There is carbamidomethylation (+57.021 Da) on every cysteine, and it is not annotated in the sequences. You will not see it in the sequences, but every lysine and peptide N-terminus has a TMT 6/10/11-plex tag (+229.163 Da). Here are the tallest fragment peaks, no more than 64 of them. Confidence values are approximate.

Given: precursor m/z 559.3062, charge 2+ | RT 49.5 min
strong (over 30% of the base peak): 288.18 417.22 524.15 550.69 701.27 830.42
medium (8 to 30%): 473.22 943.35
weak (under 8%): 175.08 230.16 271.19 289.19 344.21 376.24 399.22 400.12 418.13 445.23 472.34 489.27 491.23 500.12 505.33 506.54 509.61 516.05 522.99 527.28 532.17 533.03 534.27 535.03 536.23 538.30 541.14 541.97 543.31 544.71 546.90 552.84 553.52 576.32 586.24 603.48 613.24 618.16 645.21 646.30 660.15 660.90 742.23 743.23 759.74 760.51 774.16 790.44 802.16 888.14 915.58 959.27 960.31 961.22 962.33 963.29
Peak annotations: 175.08 y1 +R, 288.18 y2 +L, 417.22 y3 +E, 532.17 y4 +D, 645.21 y5 +I, 344.21 b1 +N, 473.22 b2 +E, 586.24 b3 +I, 701.27 b4 +D, 830.42 b5 +E, 943.35 b6 +L, 271.19 y2-NH3, 399.22 y3-H2O, 445.23 a2, 418.13 y3 isotope, 646.30 y5 isotope
Hits:
  NEIDELR - 98%
Chemical formula: C44[13C]4H81N12[15N]O17
Calculated monoisotopic mass: 1116.5978 Da
Mass error: +0.0 ppm
Bonds covered: 6 of 6
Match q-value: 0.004
Protein: Microtubule cross-linking factor 3 (Mtcl3, Q6NZL0)
Protein positions: 366-372
Protein's organism: Mus musculus
Residues whose order the peaks leave open: none

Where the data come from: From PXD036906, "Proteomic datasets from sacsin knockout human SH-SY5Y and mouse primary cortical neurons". Sample species: Mus musculus. Protein digestion was performed with trypsin. The peptide ions were fragmented by CID. Fragment m/z values are accurate only to about 0.5.